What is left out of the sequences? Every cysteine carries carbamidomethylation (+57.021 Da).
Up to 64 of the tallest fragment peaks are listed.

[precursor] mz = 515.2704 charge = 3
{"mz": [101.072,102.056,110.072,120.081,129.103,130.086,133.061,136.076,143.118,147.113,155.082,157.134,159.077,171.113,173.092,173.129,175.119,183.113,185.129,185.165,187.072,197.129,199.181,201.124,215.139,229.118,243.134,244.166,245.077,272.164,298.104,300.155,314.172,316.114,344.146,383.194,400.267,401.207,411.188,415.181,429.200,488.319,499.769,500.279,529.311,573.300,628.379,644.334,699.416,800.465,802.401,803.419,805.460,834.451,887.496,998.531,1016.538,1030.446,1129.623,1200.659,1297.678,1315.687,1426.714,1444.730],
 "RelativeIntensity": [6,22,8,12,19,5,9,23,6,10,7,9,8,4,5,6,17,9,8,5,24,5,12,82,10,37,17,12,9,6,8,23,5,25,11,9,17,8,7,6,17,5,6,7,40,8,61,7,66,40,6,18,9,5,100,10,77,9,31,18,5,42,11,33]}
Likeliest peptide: VEDALESTAVERPK
Chance of being right: 0.99
Molecular formula: C65H110N18O25; Precursor error: +0.3 ppm; Explained intensity: 82%; Backbone bonds with an ion: 13 of 13; Source protein: Uncharacterized protein (Tb08.12O16.470, Q57YE5); Residues: 70-83; Observed mass: 1542.789 Da
Marked peaks:
- imm(E), 102.056
- y1-H2O, 129.103
- y1-NH3, 130.086
- int(AV-CO), 143.118
- y1, 147.113
- int(TA-H2O), 155.082
- int(AL-CO), 157.134
- int(DA-CO), 159.077
- int(AV), 171.113
- int(TA), 173.092
- int(AL), 185.129
- int(DA), 187.072
- a2, 201.124
- int(LE-CO), 215.139
- b2, 229.118
- int(LE), 243.134
- y2, 244.166
- int(ED), 245.077
- int(EDA-H2O), 298.104
- int(DAL), 300.155
- int(ALE), 314.172
- int(EDA), 316.114
- b3, 344.146
- y3, 400.267
- int(ALES), 401.207
- b4, 415.181
- int(EDAL), 429.200
- y9-H2O(2+), 499.769
- y4, 529.311
- y5, 628.379
- y6, 699.416
- y7, 800.465
- y8, 887.496
- y9-H2O, 998.531
- y9, 1016.538
- y10, 1129.623
- y11, 1200.659
- y12-H2O, 1297.678
- y12, 1315.687
- y13-H2O, 1426.714
- y13, 1444.730

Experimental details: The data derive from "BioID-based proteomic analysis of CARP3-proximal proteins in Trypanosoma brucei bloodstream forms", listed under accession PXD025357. Sample origin: Trypanosoma brucei. Experimental condition: material: cells; time: bloodstream form. The protease used was trypsin. Data acquired on Q Exactive. Fragment m/z values are singly charged equivalents where a charge could be assigned, and as recorded otherwise.